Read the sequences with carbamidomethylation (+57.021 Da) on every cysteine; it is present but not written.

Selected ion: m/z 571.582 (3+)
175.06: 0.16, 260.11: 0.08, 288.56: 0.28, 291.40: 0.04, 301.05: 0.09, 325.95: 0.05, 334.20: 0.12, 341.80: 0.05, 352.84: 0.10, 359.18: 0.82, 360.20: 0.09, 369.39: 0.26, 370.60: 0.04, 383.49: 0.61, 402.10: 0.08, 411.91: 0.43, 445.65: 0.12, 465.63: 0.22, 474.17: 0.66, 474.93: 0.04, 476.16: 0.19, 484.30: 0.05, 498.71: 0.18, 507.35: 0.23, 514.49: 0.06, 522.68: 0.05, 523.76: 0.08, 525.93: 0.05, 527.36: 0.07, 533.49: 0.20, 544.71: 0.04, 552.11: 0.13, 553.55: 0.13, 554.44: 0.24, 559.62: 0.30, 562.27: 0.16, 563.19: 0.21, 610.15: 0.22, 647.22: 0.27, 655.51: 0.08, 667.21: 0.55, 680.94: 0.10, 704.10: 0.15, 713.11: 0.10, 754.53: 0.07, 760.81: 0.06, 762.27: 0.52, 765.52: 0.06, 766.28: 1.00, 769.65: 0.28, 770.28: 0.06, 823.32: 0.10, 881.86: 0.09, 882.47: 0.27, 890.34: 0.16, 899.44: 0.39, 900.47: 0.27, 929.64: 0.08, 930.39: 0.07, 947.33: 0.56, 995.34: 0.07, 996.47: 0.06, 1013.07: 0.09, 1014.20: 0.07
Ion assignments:
175.06,y1+
334.20,b6++
383.49,b7++
411.91,b8++
445.65,y7++
474.17,y8++
476.16,b9++
523.76,y9++
552.11,y10++
610.15,b5+
647.22,y5+
667.21,b6+
680.94,y12++
713.11,b13++
760.81,b14-H2O++
762.27,y6+
766.28,b7+
769.65,b14++
823.32,b8+
890.34,y7+
930.39,y8-NH3+
947.33,y8+
Sequence: HTNPCGVGQDDEDLR
Estimated confidence: 0.99
PTMs: only the fixed ones; Elemental formula: C67H105N23O28S; Calculated mass: 1711.7220 Da; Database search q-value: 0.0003; Species: Akkermansia muciniphila; Precursor neutral mass: 1711.724 Da; Residues the ladder does not order: H1-N3, P4-C5, D11-D13

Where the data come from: Sampled organism(s): Akkermansia muciniphila ATCC BAA-835. Sample details: strain: Muc T (ATCC BAA-835); material: cells; genotype: wild type; medium: basal medium with 0.5% purified mucin; time: 15 h. Enzyme used for proteolysis: trypsin. Spectra were acquired by CID fragmentation; the instrument was LTQ Orbitrap. Fragment m/z values are accurate only to about 0.5.